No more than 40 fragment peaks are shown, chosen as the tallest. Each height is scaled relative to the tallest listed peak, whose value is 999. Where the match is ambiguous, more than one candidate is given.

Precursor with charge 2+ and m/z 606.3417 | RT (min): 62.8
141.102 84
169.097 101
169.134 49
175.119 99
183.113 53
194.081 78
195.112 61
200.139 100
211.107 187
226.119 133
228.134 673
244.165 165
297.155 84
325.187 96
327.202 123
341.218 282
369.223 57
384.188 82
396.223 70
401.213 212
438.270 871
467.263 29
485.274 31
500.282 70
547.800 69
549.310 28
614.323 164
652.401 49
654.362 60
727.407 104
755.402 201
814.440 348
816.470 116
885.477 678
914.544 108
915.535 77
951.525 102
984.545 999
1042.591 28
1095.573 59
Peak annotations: 175.119 (y1+), 401.213 (y3+), 500.282 (y4+), 614.323 (y5+), 727.407 (y6+), 814.440 (y7+), 885.477 (y8+), 984.545 (y9+), 228.134 (b2+), 327.202 (b3+), 485.274 (b5+), 384.188 (y3-NH3+), 1095.573 (y10-NH3+), 547.800 (y10-H2O++), 211.107 (b2-NH3+), 467.263 (b5-H2O+), 200.139 (a2+)
Likeliest peptide: VQVASLNVPER
Est. probability: 0.99
Modifications: none | Precursor mass error: +1.5 ppm | Share of listed intensity explained: 58% | Cleavages seen: 8 of 10 | Precursor neutral mass: 1210.669 Da

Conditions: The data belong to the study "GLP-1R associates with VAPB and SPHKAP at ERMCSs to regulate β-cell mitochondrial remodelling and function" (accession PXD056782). The sample was taken from Rattus norvegicus. The study asks how the activated GLP-1 receptor in pancreatic beta cells links to mitochondrial remodelling. Anti-FLAG co-immunoprecipitates from rat INS-1 832/3 cells stably expressing SNAP/FLAG-tagged human GLP-1R were analysed by label-free LC-MS/MS to define receptor interactors under vehicle versus brief agonist stimulation. Digestion of the proteins employed trypsin. Mass spectrometer Q Exactive, fragmentation HCD.